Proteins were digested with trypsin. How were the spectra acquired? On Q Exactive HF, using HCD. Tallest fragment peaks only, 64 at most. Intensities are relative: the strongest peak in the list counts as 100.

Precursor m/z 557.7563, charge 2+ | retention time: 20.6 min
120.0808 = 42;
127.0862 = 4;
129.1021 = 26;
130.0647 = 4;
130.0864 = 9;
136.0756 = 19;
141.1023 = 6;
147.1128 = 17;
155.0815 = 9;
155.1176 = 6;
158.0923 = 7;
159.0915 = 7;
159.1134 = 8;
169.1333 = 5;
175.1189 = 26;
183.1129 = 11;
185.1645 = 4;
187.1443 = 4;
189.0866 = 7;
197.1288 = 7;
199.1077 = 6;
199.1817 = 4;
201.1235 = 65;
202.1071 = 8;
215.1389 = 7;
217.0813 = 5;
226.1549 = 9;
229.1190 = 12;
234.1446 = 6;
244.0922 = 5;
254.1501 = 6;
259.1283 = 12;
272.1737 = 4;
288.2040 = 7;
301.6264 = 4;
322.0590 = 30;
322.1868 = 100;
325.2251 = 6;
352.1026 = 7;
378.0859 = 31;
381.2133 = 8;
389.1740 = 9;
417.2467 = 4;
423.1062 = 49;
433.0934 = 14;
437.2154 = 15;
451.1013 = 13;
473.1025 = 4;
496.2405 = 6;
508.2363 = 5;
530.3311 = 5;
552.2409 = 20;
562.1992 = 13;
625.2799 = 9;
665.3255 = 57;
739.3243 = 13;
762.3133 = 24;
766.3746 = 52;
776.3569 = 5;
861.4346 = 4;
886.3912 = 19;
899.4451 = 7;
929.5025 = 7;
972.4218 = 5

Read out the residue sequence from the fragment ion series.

The uncharged mass of the precursor at m/z 557.7563 (2+) is 1113.498 Da.

y ions in order from the C-terminus, measured from water plus a proton (19.018):
y1 147.1128: +128.0950 = K
y2 234.1446: +87.0318 = S
y3 381.2133: +147.0687 = F
y4 496.2405: +115.0272 = D
y5 625.2799: +129.0394 = E
y6 739.3243: +114.0444 = N
y7 886.3912: +147.0669 = F
Whole peptide (MH+) minus the last y ion: 228.11 = a mass that would fit D + L/I, or E + V

So far the sequence reads [228.11 Da]FNEDFSK, with masses in place of the unread parts.

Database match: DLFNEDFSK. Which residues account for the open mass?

DL accounts for the 228.11 gap (calc. 228.111).
Its calculated mass is 1113.498 Da, and the precursor gives 1113.498.

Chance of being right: 99%
Fragment annotation: 120.0808: Imm-F | 129.1021: y1-H2O | 130.0864: y1-NH3 | 147.1128: y1 | 201.1235: a2 | 229.1190: b2 | 234.1446: y2 | 381.2133: y3 | 496.2405: y4 | 625.2799: y5 | 739.3243: y6 | 886.3912: y7